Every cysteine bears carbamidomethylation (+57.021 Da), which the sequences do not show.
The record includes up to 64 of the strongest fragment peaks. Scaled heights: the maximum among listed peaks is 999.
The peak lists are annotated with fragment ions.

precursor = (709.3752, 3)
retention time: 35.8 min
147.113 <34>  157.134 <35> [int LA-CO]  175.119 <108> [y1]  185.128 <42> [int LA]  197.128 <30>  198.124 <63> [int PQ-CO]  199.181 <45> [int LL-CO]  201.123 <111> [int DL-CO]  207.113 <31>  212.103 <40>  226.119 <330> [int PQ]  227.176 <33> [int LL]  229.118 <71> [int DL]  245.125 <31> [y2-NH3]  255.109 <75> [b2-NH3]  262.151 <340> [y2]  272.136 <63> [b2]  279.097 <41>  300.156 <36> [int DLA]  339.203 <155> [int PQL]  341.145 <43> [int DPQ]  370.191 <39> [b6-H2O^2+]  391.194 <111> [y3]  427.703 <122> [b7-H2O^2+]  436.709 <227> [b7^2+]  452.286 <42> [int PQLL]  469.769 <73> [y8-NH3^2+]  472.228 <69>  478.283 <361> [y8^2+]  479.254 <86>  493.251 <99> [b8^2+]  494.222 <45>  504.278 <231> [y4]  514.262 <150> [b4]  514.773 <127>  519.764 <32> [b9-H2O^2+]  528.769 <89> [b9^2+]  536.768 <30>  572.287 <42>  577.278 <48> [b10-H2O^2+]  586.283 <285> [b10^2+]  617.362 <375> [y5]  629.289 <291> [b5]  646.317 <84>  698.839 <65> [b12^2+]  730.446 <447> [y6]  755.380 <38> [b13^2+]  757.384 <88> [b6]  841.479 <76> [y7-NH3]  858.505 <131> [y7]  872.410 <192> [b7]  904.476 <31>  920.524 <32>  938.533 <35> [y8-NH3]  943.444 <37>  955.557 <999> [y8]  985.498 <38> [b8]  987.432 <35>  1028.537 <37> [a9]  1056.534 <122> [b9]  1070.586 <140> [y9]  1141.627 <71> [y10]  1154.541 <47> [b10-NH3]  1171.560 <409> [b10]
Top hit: DRIEDKDLADPQLLLESR
Match confidence: very high, 99%
PTMs: none | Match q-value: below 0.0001 | Protein match: N-succinylarginine dihydrolase (astB, B6EQ59) | Protein's organism: Aliivibrio salmonicida | Order not shown by the fragments: D1-R2, I3-E4

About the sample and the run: This one is from Aliivibrio salmonicida LFI1238. The sample: strain: LFI1238; medium: minimal medium with 1% beta-chitin as sole carbon source; time: mid-exponential phase. Proteins were cut into peptides with trypsin. Mass spectrometer: Q Exactive. Fragmentation method: HCD.